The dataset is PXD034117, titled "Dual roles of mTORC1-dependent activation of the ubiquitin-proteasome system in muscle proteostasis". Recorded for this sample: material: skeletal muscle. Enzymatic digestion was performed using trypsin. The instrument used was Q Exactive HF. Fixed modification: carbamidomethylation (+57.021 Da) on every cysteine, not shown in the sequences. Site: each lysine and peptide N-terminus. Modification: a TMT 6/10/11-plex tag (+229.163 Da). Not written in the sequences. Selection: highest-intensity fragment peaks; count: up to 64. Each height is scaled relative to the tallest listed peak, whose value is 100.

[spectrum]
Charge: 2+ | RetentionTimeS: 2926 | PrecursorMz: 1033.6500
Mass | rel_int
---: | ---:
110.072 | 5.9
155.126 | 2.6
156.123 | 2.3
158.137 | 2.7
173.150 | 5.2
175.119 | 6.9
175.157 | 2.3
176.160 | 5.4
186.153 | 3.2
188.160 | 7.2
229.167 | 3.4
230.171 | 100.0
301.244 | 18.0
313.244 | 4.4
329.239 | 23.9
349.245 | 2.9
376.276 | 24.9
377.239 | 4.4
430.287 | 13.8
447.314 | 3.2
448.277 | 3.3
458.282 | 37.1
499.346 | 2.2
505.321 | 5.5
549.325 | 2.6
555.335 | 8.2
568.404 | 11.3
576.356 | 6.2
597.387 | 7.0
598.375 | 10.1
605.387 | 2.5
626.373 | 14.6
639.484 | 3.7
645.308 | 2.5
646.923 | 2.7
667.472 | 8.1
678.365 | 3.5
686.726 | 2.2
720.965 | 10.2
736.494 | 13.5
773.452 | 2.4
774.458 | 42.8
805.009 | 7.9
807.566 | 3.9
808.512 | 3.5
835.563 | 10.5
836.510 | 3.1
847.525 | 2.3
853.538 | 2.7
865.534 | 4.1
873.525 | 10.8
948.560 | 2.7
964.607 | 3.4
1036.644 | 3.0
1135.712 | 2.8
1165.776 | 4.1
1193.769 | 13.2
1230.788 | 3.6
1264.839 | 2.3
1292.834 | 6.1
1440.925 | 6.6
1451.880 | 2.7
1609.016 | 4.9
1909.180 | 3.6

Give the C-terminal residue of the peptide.
The residue is lysine (K).

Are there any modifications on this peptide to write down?
Nope.

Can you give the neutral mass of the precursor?
Using (m/z − 1.00728) × 2, the mass is 2065.285 Da.

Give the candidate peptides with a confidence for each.
VEPAPLKVPTAEK (confidence 99%)

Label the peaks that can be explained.
376.276 y1
505.321 y2
576.356 y3
774.458 y5
873.525 y6
1230.788 y7
1440.925 y9
720.965 y9^2
1609.016 y11
805.009 y11^2
329.239 b1
458.282 b2
555.335 b3
626.373 b4
836.510 b6
1193.769 b7
597.387 b7^2
1292.834 b8
646.923 b8^2
301.244 a1
430.287 a2
598.375 a4
808.512 a6
1165.776 a7
1264.839 a8
568.404 int. PLK
667.472 int. PLKV
736.494 int. PAPLK
835.563 int. PAPLKV
230.171 cleaved tag

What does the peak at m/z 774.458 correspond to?
The peak at m/z 774.458 belongs to y5, i.e. the last 5 residues (PTAEK), charge 1+.

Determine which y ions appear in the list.
y1, y2, y3, y5, y6, y7, y9 and y11.

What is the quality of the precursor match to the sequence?
That is an error of +4.8 ppm, since the calculated m/z is 1033.6451.

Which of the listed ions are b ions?
b1, b2, b3, b4, b6, b7 and b8.